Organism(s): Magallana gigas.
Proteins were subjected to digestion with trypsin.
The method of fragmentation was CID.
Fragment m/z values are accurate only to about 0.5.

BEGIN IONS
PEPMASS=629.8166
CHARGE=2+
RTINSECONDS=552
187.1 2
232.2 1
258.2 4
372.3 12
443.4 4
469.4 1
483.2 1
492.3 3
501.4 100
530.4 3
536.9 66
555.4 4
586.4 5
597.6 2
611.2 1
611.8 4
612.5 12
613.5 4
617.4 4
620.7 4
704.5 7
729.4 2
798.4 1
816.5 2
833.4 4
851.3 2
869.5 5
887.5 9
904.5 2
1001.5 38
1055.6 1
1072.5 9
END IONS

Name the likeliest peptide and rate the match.
SVAPAESSSAPAGK - 99%

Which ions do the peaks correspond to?
y4 372.3 | y5 443.4 | y11-H2O(2+) 492.3 | y11(2+) 501.4 | y6 530.4 | y12(2+) 536.9 | b6 555.4 | y13(2+) 586.4 | y7 617.4 | y8 704.5 | b8 729.4 | y9 833.4 | b10-H2O 869.5 | b10 887.5 | y11 1001.5 | y12 1072.5

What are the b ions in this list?
b6, b8 and b10.